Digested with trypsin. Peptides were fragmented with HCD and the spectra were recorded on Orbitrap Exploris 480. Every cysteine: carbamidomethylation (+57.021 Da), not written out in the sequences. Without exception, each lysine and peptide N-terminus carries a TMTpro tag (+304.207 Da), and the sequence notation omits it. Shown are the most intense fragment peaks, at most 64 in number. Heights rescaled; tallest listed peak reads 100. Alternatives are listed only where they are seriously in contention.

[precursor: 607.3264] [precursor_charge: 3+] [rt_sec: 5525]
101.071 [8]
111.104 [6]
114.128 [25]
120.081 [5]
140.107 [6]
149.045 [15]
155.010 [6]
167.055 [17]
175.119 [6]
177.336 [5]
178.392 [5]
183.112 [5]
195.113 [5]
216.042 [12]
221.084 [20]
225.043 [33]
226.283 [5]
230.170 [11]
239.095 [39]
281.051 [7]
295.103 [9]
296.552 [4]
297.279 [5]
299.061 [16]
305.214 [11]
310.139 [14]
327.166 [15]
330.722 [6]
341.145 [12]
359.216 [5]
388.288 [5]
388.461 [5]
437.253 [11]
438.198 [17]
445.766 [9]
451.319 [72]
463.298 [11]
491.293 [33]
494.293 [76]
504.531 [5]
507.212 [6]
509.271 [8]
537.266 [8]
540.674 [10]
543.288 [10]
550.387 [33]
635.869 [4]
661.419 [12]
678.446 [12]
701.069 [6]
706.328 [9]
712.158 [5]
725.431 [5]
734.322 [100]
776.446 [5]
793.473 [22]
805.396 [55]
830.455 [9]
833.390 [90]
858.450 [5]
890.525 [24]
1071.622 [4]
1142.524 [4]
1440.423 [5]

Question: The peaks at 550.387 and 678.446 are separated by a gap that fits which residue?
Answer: Delta = 128.059; match: glutamine (Q) (residue mass 128.059).

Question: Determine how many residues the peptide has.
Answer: The peptide is 9 residues long.

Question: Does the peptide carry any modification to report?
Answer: Yes, report phosphorylation on Y2.

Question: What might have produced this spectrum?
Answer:
  WY(ph)VPPDQVK, 99%

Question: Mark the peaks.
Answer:
101.071	imm. Q
195.113	internal-PP
216.042	imm. Y(ph)
305.214	tag ion
310.139	internal-PPD
341.145	internal-PDQ
437.253	y5-NH3^2
438.198	internal-PPDQ
445.766	y5^2
451.319	y1
463.298	a1
491.293	b1
494.293	y6^2
537.266	internal-PPDQV
550.387	y2
661.419	y3-NH3
678.446	y3
706.328	a2
734.322	b2
776.446	y4-NH3
793.473	y4
805.396	a3
833.390	b3
890.525	y5
1142.524	b6

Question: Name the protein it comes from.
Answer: Arf-GAP domain and FG repeat-containing protein 2 (AGFG2, O95081), residues 144 to 152.

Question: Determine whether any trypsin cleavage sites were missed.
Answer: No site was missed.

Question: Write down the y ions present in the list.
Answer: y1, y2, y3, y4, y5 and y6.

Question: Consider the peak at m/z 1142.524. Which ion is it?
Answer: Ion b6 is the peak at m/z 1142.524: the first 6 residues (WYVPPD), charge 1+.